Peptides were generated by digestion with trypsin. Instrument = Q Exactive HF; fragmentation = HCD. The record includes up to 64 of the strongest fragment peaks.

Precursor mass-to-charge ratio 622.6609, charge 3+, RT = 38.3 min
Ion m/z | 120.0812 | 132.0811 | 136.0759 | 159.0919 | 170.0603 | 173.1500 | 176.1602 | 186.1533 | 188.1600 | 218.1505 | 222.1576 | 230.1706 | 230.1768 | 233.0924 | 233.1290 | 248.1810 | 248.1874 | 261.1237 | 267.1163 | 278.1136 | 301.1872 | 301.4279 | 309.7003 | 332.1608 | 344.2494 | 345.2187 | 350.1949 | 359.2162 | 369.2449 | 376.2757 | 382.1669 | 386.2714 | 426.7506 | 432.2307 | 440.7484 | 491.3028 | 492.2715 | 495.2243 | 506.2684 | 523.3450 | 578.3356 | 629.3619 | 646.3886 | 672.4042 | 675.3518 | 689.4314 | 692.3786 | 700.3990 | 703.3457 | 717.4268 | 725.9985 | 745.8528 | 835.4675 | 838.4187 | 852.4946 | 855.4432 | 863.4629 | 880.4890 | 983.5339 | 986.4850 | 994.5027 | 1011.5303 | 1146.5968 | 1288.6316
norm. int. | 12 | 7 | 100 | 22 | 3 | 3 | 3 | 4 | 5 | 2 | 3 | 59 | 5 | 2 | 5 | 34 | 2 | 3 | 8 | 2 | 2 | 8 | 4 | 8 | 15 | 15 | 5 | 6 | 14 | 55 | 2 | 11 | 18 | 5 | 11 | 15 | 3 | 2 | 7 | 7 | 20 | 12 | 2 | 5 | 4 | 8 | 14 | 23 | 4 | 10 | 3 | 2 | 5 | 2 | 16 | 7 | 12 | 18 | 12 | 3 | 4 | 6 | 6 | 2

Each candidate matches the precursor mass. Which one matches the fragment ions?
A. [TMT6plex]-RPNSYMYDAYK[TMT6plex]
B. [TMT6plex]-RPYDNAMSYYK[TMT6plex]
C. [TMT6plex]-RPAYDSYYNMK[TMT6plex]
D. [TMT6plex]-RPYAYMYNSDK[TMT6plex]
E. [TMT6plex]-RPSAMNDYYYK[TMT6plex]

D ([TMT6plex]-RPYAYMYNSDK[TMT6plex]). Looking at matched b and y ions, we get 3 for A, 4 for B, 5 for C, 16 for D and 3 for E.

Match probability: 0.99
Fragment matches: [(136.08, "imm(Y)"), (230.17, "tag ion"), (233.13, "PY-CO internal"), (261.12, "PY internal"), (278.11, "YN internal"), (332.16, "PYA internal"), (359.22, "b4 2+"), (376.28, "y1"), (386.27, "b1"), (432.23, "b5-NH3 2+"), (440.75, "b5 2+"), (491.30, "y2"), (495.22, "PYAY internal"), (506.27, "b6 2+"), (578.34, "y3"), (629.36, "b3-NH3"), (646.39, "b3"), (675.35, "y4-NH3"), (689.43, "a4"), (692.38, "y4"), (700.40, "b4-NH3"), (717.43, "b4"), (745.85, "b10 2+"), (838.42, "y5-NH3"), (852.49, "a5"), (855.44, "y5"), (863.46, "b5-NH3"), (880.49, "b5"), (983.53, "a6"), (986.49, "y6"), (994.50, "b6-NH3"), (1011.53, "b6"), (1288.63, "b8")]